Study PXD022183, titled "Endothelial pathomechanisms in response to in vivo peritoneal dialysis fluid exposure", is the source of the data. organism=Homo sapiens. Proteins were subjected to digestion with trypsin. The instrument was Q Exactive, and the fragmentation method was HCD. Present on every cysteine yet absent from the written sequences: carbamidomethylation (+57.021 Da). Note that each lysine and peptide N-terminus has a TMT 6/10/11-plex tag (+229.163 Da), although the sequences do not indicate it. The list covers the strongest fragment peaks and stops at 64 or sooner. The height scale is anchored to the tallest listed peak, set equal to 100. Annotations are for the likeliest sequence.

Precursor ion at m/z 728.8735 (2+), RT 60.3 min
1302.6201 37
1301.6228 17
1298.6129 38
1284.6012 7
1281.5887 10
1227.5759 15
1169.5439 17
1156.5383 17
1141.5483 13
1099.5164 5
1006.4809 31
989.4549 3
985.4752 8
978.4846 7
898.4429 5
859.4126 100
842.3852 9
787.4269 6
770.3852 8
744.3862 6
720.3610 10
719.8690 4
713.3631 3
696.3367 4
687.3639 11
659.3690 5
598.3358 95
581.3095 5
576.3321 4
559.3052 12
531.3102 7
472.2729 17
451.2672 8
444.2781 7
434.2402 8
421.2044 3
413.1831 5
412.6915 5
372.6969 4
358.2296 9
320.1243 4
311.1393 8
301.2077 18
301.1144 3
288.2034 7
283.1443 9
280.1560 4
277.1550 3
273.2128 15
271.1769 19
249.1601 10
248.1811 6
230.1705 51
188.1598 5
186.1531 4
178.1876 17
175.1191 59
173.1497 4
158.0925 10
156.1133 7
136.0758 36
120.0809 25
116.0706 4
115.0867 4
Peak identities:
- y1 +R, 175.1191
- y2 +I, 288.2034
- y3 +Y, 451.2672
- y4 +F, 598.3358
- y5 +D, 713.3631
- y6 +G, 770.3852
- y7 +Q, 898.4429
- y8 +S, 985.4752
- y9 +N, 1099.5164
- y10 +G, 1156.5383
- b1 +A, 301.2077
- b2 +G, 358.2296
- b3 +N, 472.2729
- b4 +S, 559.3052
- b5 +Q, 687.3639
- b6 +G, 744.3862
- b7 +D, 859.4126
- b8 +F, 1006.4809
- b9 +Y, 1169.5439
- y1-NH3, 158.0925
- y2-NH3, 271.1769
- y3-NH3, 434.2402
- y4-NH3, 581.3095
- y5-NH3, 696.3367
- b7-NH3, 842.3852
- b8-NH3, 989.4549
- a1, 273.2128
- a3, 444.2781
- a4, 531.3102
- a5, 659.3690
- a8, 978.4846
- a9, 1141.5483
- precursor-H2O++, 719.8690
- precursor-NH3++, 720.3610
- internal YI-CO, 249.1601
- internal YI, 277.1550
- internal FY-CO, 283.1443
- internal QGD, 301.1144
- internal FY, 311.1393
- internal GDF, 320.1243
- F immonium, 120.0809
- Y immonium, 136.0758
- intact tag, 230.1705
Interpretation: AGNSQGDFYIR, 0.99
PTMs: only the fixed ones
Formula: C61[13C]4H98N17[15N]O20
Calculated monoisotopic mass: 1455.7309 Da
Matched intensity: 78%
Backbone bonds with an ion: 10 of 10
Protein's organism: Homo sapiens